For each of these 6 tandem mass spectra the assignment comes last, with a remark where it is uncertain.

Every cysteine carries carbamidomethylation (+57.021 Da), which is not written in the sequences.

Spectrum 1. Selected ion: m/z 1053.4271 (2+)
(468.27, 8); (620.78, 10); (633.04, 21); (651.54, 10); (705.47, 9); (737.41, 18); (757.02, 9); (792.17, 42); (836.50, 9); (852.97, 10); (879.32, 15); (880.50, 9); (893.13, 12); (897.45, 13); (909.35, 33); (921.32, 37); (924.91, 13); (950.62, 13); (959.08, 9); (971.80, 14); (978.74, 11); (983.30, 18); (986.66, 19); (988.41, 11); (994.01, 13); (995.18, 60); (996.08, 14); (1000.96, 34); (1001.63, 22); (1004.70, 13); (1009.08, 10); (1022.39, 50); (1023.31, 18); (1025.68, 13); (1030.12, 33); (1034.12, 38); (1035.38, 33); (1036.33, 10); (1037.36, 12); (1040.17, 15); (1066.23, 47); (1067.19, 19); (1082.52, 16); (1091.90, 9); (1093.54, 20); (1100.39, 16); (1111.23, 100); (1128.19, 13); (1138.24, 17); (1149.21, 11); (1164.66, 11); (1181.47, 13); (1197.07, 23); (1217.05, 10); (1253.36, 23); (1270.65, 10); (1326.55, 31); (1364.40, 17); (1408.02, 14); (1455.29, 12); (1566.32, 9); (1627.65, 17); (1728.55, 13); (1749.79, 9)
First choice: NIETS(+79.97)EVAAAMEETATEET
Probability correct: 70%
Competing matches: NIET(+79.97)SEVAAAMEETATEET (30%)
Labelled peaks (best match): 909.35 -> y8 | 1040.17 -> y9 | 1111.23 -> y10 | 1253.36 -> y12 | 852.97 -> b7 | 995.18 -> b9 | 1066.23 -> b10 | 1326.55 -> b12 | 1455.29 -> b13 | 1627.65 -> b15 | 1728.55 -> b16 | 633.04 -> y6-H2O | 897.45 -> b9-H3PO4 | 996.08 -> b9 13C | 1067.19 -> b10 13C

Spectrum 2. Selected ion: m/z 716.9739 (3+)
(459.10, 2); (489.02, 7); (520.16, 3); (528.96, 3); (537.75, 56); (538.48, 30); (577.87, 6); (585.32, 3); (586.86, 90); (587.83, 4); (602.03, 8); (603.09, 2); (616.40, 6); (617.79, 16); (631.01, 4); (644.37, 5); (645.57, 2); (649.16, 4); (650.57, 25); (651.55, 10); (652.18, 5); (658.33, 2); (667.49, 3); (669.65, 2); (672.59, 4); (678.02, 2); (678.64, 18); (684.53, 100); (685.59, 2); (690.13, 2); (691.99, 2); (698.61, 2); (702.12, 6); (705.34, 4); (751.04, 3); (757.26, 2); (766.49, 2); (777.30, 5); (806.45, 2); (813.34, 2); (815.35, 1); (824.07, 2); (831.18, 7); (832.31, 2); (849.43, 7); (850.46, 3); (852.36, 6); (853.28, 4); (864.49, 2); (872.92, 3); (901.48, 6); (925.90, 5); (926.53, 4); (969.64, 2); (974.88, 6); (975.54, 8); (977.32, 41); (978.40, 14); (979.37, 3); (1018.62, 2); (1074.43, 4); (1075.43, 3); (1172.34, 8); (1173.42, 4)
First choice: LSFGDESLKPPPS(+79.97)PGSMS(+79.97)R
Probability correct: 40%
Competing matches: LSFGDESLKPPPS(+79.97)PGS(+79.97)MSR (35%); LSFGDESLKPPPSPGS(+79.97)MS(+79.97)R (20%)
Labelled peaks (best match): 1172.34 -> y10 | 586.86 -> y10²⁺ | 751.04 -> y13²⁺ | 872.92 -> y15²⁺ | 901.48 -> y16²⁺ | 974.88 -> y17²⁺ | 1018.62 -> y18²⁺ | 520.16 -> b5 | 649.16 -> b6 | 849.43 -> b8 | 977.32 -> b9 | 616.40 -> y6-H3PO4 | 602.03 -> y11-H3PO4²⁺ | 658.33 -> y12-H3PO4²⁺ | 824.07 -> y15-H3PO4²⁺ | 852.36 -> y16-H3PO4²⁺ | 925.90 -> y17-H3PO4²⁺ | 617.79 -> y17-H3PO4³⁺ | 650.57 -> y17³⁺ or y11²⁺ | 684.53 -> p-H3PO4³⁺ | 850.46 -> b8 13C | 1173.42 -> y10 13C

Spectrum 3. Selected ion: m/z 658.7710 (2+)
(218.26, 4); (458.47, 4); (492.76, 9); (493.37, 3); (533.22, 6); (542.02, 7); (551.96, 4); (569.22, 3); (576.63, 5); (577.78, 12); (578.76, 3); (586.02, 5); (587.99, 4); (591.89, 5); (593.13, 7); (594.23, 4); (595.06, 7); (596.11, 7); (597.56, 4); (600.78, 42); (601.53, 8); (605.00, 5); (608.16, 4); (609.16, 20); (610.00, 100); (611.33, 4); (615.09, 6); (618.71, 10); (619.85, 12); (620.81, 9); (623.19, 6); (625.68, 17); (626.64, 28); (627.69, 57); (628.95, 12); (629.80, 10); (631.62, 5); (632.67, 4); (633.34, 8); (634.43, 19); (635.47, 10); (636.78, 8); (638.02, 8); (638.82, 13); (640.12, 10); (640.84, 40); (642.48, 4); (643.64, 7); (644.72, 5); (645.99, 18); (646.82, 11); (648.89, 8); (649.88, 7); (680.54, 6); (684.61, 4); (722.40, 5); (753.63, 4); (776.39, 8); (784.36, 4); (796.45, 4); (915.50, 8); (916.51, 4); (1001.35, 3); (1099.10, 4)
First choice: M(+15.99)SS(+79.97)PERWEAK
Probability correct: 85%
Competing matches: none
Cleavages seen: 3 of 9
Labelled peaks: 218.26 -> y2 | 533.22 -> y4 | 915.50 -> y7 | 784.36 -> b6 | 492.76 -> y8-H3PO4²⁺ | 1001.35 -> b8-H3PO4 | 610.00 -> p-H3PO4²⁺ | 916.51 -> y7 13C

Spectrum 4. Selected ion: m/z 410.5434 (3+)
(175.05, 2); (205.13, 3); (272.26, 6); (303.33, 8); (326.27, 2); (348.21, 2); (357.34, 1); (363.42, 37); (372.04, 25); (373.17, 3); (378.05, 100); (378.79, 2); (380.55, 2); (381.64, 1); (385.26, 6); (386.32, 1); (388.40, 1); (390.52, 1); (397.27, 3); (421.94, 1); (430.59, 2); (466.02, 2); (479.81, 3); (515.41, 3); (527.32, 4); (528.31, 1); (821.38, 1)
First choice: SLRTS(+79.97)PVHPR
Probability correct: 85%
Competing matches: SLRT(+79.97)SPVHPR (10%)
Cleavages seen: 4 of 9
Labelled peaks (best match): 272.26 -> y2 | 205.13 -> y3²⁺ | 303.33 -> y5²⁺ | 515.41 -> y8²⁺ | 527.32 -> b5-H3PO4 | 378.05 -> p-H3PO4³⁺ | 528.31 -> b5-H3PO4 13C

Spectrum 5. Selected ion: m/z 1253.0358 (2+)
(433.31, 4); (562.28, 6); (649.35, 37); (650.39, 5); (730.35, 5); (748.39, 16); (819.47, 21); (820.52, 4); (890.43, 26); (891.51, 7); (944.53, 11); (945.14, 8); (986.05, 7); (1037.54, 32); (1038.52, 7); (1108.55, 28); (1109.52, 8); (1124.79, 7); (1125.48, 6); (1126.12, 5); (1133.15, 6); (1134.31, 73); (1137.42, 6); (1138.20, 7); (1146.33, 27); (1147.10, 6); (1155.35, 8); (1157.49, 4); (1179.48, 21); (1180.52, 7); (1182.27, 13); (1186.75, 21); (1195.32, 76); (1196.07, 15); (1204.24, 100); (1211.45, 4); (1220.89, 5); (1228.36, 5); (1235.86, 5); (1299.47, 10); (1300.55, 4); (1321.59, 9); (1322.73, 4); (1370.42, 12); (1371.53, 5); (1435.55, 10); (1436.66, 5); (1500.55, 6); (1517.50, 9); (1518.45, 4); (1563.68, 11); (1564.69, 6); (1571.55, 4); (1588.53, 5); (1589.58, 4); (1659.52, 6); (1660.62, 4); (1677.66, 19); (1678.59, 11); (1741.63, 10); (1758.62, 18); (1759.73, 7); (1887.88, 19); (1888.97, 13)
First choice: S(+79.97)APTT(+79.97)PINQNAAAAFAAVSEEER
Probability correct: 85%
Competing matches: S(+79.97)APT(+79.97)TPINQNAAAAFAAVSEEER (5%)
Cleavages seen: 15 of 22
Labelled peaks (best match): 433.31 -> y3 | 562.28 -> y4 | 649.35 -> y5 | 748.39 -> y6 | 819.47 -> y7 | 890.43 -> y8 | 1037.54 -> y9 | 1108.55 -> y10 | 1179.48 -> y11 | 1321.59 -> y13 | 1435.55 -> y14 | 1563.68 -> y15 | 1677.66 -> y16 | 1887.88 -> y18 | 944.53 -> y18²⁺ | 1134.31 -> y21²⁺ | 986.05 -> y19-H3PO4²⁺ | 1157.49 -> b11-H3PO4 | 1228.36 -> b12-H3PO4 | 1299.47 -> b13-H3PO4 | 1370.42 -> b14-H3PO4 | 1517.50 -> b15-H3PO4 | 1588.53 -> b16-H3PO4 | 1758.62 -> b18-H3PO4 | 1204.24 -> p-H3PO4²⁺ | 650.39 -> y5 13C | 820.52 -> y7 13C | 891.51 -> y8 13C | 1038.52 -> y9 13C | 1109.52 -> y10 13C | 1180.52 -> y11 13C | 1300.55 -> b13-H3PO4 13C | 1322.73 -> y13 13C | 1371.53 -> b14-H3PO4 13C | 1436.66 -> y14 13C | 1518.45 -> b15-H3PO4 13C | 1564.69 -> y15 13C | 1589.58 -> b16-H3PO4 13C | 1678.59 -> y16 13C | 1759.73 -> b18-H3PO4 13C | 1888.97 -> y18 13C

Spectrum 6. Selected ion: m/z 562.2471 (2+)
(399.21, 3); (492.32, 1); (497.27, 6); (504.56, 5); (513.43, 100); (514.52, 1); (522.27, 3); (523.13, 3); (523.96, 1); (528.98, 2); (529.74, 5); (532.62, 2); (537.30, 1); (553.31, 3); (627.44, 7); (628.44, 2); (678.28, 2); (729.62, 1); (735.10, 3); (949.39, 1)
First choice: (+42.01)-MRS(+79.97)PHAFR
Probability correct: 90%
Competing matches: none
Cleavages seen: 1 of 7; Protein's organism: Arabidopsis thaliana
Labelled peaks: 627.44 -> y5 | 497.27 -> b3 | 399.21 -> b3-H3PO4 | 513.43 -> p-H3PO4²⁺ | 553.31 -> p-H2O²⁺ | 628.44 -> y5 13C

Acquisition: Origin (species): Arabidopsis thaliana. Guard cell protoplasts stopped with TCA; urea lysis, reduction/alkylation, Lys-C/trypsin digestion, phosphopeptide enrichment by HAMMOC (lactic acid-modified titania); nanoLC-MS/MS on C18, LTQ-Orbitrap, DDA top-10. The proteins had been digested by trypsin. MS/MS acquired on LTQ Orbitrap. The fragment scans are low resolution (about ±0.5 m/z).